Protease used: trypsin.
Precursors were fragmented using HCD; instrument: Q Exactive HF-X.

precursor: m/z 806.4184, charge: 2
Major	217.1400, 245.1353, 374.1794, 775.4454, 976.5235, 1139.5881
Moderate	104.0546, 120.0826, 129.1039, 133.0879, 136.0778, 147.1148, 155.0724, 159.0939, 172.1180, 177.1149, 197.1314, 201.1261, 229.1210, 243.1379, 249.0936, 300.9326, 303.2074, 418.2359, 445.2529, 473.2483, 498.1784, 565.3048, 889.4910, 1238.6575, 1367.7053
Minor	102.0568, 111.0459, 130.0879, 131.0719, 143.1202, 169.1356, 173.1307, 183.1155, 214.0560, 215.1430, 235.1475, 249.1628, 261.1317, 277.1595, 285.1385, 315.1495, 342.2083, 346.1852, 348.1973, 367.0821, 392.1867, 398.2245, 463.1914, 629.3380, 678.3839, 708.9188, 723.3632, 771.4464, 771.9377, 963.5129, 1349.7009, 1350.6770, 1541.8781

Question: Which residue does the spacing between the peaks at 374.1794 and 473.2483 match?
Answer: Gap of 99.0689 observed, consistent with residue mass 99.0684 for valine (V).

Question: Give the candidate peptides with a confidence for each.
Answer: MIEVYSNPLFDGVK (near certain)

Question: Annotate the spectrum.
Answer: 102.0568 = immonium E, 104.0546 = immonium M, 120.0826 = immonium F, 129.1039 = y1-18, 130.0879 = y1-17, 136.0778 = immonium Y, 147.1148 = y1, 201.1261 = EV-28 internal, 215.1430 = IE-28 internal, 217.1400 = a2, 229.1210 = EV internal, 243.1379 = IE internal, 245.1353 = b2, 303.2074 = y3, 342.2083 = IEV internal, 346.1852 = a3, 374.1794 = b3, 392.1867 = EVY internal, 418.2359 = y4, 445.2529 = y8^2, 473.2483 = b4, 565.3048 = y5, 629.3380 = PLFDGV internal, 775.4454 = y7, 889.4910 = y8, 976.5235 = y9, 1139.5881 = y10, 1238.6575 = y11, 1349.7009 = y12-18, 1350.6770 = y12-17, 1367.7053 = y12